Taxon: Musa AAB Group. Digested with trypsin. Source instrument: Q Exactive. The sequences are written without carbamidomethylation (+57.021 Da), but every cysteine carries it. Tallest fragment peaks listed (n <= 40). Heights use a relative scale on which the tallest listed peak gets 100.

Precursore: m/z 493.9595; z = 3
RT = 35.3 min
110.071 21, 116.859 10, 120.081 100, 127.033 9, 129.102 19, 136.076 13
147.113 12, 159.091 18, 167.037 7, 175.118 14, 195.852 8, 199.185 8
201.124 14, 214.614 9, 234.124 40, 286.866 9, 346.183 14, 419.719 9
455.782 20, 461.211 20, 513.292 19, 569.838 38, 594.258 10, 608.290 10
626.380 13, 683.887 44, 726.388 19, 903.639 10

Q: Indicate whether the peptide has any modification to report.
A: Nope.

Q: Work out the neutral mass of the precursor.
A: Computed: 1478.857 Da. Method: (m/z − 1.00728) × 3.

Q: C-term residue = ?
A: Arginine, symbol R.

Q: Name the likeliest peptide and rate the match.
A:
- IDILDQALLRPGR: secure, 99%

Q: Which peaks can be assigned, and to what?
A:
175.118  y_1
455.782  y_8(2+)
513.292  y_9(2+)
569.838  y_10(2+)
626.380  y_11(2+)
683.887  y_12(2+)
201.124  a_2

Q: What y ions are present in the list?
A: y1, y8, y9, y10, y11 and y12.